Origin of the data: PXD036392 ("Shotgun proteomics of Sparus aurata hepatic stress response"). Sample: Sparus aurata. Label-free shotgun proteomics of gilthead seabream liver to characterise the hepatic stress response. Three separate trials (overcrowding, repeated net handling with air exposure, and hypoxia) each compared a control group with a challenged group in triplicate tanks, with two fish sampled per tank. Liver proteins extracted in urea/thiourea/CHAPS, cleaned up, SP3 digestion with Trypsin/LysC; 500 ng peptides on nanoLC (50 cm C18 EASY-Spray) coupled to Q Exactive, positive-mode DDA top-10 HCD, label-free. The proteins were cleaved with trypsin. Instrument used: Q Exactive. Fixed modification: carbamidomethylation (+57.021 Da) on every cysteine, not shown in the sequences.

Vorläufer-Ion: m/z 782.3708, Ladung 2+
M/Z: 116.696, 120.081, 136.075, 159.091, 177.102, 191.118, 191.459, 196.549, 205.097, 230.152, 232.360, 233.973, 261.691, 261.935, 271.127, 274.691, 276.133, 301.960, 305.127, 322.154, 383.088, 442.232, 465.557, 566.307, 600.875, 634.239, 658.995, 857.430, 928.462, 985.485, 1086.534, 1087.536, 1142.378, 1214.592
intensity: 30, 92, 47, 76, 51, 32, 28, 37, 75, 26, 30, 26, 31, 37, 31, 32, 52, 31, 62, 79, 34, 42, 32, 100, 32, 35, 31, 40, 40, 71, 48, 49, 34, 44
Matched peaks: 566.307 (y4), 857.430 (y6), 928.462 (y7), 985.485 (y8), 1086.534 (y9), 1214.592 (y10), 322.154 (a2), 120.081 (imm. F), 136.075 (imm. Y), 159.091 (imm. W), 1087.536 (y9 M+1)
Proposed sequence: WYQTGAYQPFFR
Assignment confidence: secure, 99%
Runners-up: n/a
Mods: none | Molecular formula: C77H98N18O18 | Theoretical neutral mass: 1562.7306 Da | Explained intensity: 45% | Bond coverage: 6 of 11 | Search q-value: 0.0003 | From protein: Neutral alpha-glucosidase AB (GANAB, A0A671WPC5) | Location: 671-682 | Neutral mass: 1562.727 Da